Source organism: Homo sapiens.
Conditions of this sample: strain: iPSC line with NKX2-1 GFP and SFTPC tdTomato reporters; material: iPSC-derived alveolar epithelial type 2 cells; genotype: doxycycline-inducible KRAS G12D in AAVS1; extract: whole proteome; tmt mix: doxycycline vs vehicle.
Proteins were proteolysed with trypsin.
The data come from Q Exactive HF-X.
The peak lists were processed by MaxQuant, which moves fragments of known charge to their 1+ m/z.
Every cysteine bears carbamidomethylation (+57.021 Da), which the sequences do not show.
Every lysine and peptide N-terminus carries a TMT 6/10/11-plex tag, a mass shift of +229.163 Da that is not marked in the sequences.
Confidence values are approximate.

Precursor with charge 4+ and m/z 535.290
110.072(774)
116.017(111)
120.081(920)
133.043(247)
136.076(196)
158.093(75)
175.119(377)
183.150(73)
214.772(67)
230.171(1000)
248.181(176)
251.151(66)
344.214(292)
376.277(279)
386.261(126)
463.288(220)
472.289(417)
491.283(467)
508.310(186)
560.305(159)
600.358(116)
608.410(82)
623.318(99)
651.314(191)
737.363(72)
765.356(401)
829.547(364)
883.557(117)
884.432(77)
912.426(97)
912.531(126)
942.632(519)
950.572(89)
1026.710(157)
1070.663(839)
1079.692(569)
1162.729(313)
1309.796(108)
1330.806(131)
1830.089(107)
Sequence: GGFCNFM(ox)HLKPISR
Probability: 0.99
Modifications: oxidation on M7 | Molecular formula: C90[13C]8H154N24[15N]2O23S2 | Explained intensity: 72% | Bond coverage: 10 of 13 | From protein: Splicing factor U2AF 35 kDa subunit (U2AF1, Q01081) | Protein positions: 166-179 | Taxon: Homo sapiens | Observed mass: 2137.131 Da
Assignments: 175.119: y1+ | 472.289: y4+ | 829.547: y5+ | 942.632: y6+ | 1079.692: y7+ | 344.214: b2+ | 491.283: b3+ | 651.314: b4+ | 765.356: b5+ | 912.426: b6+ | 158.093: y1-NH3+ | 1162.729: y8-CH4SO+ | 1309.796: y9-CH4SO+ | 463.288: a3+ | 623.318: a4+ | 737.363: a5+ | 884.432: a6+ | 251.151: int HL | 608.410: int HLK | 110.072: imm H | 120.081: imm F | 133.043: imm C(cam) | 230.171: tag ion